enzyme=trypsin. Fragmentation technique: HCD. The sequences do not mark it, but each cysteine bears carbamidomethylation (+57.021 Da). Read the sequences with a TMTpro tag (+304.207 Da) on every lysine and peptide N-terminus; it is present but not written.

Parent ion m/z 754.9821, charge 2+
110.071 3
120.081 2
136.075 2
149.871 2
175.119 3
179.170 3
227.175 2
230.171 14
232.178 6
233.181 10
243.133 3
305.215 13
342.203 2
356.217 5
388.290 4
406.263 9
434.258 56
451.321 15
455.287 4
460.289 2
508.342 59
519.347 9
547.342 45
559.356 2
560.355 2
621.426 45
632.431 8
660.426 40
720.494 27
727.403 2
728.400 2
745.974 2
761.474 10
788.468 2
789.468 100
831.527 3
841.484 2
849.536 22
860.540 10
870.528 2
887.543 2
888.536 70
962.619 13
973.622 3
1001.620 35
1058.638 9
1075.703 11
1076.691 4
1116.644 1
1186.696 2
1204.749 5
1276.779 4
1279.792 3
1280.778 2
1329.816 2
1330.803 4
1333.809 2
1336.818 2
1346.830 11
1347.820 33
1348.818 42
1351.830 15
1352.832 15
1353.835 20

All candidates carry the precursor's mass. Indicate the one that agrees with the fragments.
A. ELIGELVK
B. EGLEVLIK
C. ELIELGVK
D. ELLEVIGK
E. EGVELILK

D (ELLEVIGK). Tally of matched b and y ions: 8 for A, 4 for B, 10 for C, 14 for D and 4 for E.

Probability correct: 99%
Peak assignments: [(789.47, "b4"), (888.54, "b5"), (508.34, "y2"), (434.26, "b1"), (547.34, "b2"), (621.43, "y3"), (660.43, "b3"), (1001.62, "b6"), (720.49, "y4"), (849.54, "y5"), (451.32, "y1"), (305.22, "cleaved tag"), (962.62, "y6"), (1075.70, "y7"), (761.47, "a4"), (860.54, "a5"), (1058.64, "b7"), (406.26, "a1"), (519.35, "a2"), (632.43, "a3"), (356.22, "internal-LLE"), (455.29, "internal-LLEV"), (973.62, "a6"), (831.53, "y5-H2O"), (243.13, "internal-LE"), (227.18, "internal-LL"), (745.97, "p-H2O 2+"), (342.20, "internal-LEV"), (870.53, "b5-H2O")]